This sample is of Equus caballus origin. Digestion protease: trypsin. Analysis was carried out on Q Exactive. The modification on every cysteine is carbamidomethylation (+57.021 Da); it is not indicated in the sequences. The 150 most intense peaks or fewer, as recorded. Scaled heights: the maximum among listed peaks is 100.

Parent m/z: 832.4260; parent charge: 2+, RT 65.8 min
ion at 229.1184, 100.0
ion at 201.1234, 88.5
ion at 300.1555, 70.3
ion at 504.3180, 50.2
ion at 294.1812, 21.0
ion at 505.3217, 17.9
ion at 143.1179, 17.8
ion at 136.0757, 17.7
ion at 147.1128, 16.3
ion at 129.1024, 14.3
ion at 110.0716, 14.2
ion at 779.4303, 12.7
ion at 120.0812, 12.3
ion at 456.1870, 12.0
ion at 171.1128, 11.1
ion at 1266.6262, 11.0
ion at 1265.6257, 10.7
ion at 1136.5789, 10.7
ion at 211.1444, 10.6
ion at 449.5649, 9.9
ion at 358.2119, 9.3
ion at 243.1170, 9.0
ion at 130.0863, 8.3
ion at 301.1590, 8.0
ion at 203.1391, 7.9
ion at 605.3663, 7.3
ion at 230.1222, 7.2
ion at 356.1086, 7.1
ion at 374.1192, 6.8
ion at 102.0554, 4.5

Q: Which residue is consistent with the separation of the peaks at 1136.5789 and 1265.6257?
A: Here the gap is 129.0468, a match for glutamate (E) with its residue mass of 129.0426.

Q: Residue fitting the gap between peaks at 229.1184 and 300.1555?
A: The distance between the peaks is 71.0371, which fits the residue mass of alanine (A), 71.0371.

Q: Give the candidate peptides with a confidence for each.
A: DIAVEEDLSSTPLFK
Confidence: 99%
Runners-up: none found

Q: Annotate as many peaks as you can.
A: 147.1128 [y1], 294.1812 [y2], 504.3180 [y4], 605.3663 [y5], 779.4303 [y7], 1136.5789 [y10], 1265.6257 [y11], 229.1184 [b2], 300.1555 [b3], 129.1024 [y1-18], 130.0863 [y1-17], 201.1234 [a2], 143.1179 [internal AV-28], 171.1128 [internal AV], 211.1444 [internal PL], 356.1086 [internal EED-18], 358.2119 [internal PLF], 374.1192 [internal EED], 102.0554 [Imm-E], 120.0812 [Imm-F], 230.1222 [b2 M+1], 301.1590 [b3 M+1], 505.3217 [y4 M+1], 1266.6262 [y11 M+1]